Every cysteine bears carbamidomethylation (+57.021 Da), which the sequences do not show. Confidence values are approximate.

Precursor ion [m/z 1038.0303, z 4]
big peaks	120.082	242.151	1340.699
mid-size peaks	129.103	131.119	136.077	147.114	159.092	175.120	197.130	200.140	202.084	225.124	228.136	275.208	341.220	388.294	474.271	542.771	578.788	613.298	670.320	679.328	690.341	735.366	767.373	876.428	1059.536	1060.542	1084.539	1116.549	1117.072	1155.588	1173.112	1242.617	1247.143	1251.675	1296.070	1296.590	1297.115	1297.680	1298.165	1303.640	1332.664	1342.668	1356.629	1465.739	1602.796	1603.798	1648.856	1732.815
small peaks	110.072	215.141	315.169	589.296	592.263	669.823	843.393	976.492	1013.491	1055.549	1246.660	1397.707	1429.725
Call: LQVADNKDEAASNISTFLNSSIVEHDVPVEFFEDLKK
Conf.: almost certain
Competing matches: n/a
Modifications: none | Elemental formula: C184H286N46O63 | Theoretical neutral mass: 4148.0590 Da | Error: +8.0 ppm | Backbone bonds with an ion: 19 of 36 | From protein: Elongation factor 3 (CEF3, P25997) | Measured neutral mass: 4148.092 Da | Order not shown by the fragments: L1-Q2, A4-E9, S15-T16, S20-E24, D26-V27, P28-V29, E30-D34
Fragment annotation: 110.072 H immonium; 120.082 F immonium; 129.103 y1-H2O; 147.114 y1; 197.130 internal VP; 200.140 internal QV-CO; 202.084 internal SN; 225.124 b2-NH3; 228.136 internal QV; 242.151 b2; 275.208 y2; 315.169 internal SNI; 341.220 b3; 388.294 y3; 542.771 b10^2; 613.298 b12-NH3^2; 669.823 b13-H2O^2; 670.320 b13-NH3^2; 735.366 b14^2; 1013.491 b9; 1055.549 y8; 1059.536 y18^2; 1084.539 b10; 1116.549 y19^2; 1155.588 b11; 1173.112 y20^2; 1242.617 b12; 1246.660 y21^2; 1251.675 y10; 1340.699 y23^2; 1342.668 b25^2; 1356.629 b13; 1465.739 y12; 1602.796 y13; 1603.798 b30-NH3^2

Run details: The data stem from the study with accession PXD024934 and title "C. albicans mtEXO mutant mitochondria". The sample was prepared from Candida albicans. Sample details: material: isolated mitochondria; extract: FASP trypsin digest. The protease here was trypsin. Note that the data were acquired on LTQ Orbitrap Elite with HCD fragmentation.